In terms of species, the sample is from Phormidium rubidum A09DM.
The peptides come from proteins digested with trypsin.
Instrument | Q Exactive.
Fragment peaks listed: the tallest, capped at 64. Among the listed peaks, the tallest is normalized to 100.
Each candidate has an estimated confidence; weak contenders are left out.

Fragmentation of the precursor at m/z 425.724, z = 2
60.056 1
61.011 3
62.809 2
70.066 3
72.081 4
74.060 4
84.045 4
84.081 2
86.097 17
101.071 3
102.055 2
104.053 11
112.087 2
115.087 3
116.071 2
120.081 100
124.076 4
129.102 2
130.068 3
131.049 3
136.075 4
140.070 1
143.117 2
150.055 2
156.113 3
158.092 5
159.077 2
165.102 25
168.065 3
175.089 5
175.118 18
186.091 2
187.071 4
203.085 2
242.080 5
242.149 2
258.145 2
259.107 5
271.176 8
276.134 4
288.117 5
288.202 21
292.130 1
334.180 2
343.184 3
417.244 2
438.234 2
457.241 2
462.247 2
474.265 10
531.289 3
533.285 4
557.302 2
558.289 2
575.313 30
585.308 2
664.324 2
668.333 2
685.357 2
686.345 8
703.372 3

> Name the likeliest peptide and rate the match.
FQTGELR
P(correct): 0.99

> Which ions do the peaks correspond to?
175.118: y1+; 288.202: y2+; 417.244: y3+; 474.265: y4+; 575.313: y5+; 703.372: y6+; 276.134: b2+; 158.092: y1-NH3+; 271.176: y2-NH3+; 457.241: y4-NH3+; 557.302: y5-H2O+; 558.289: y5-NH3+; 685.357: y6-H2O+; 686.345: y6-NH3+; 343.184: y6-H2O++; 259.107: b2-NH3+; 159.077: internal TG; 187.071: internal GE; 288.117: internal TGE; 74.060: imm T; 84.045: imm E-H2O; 86.097: imm L/I; 101.071: imm Q; 102.055: imm E; 112.087: imm R-NH3; 120.081: imm F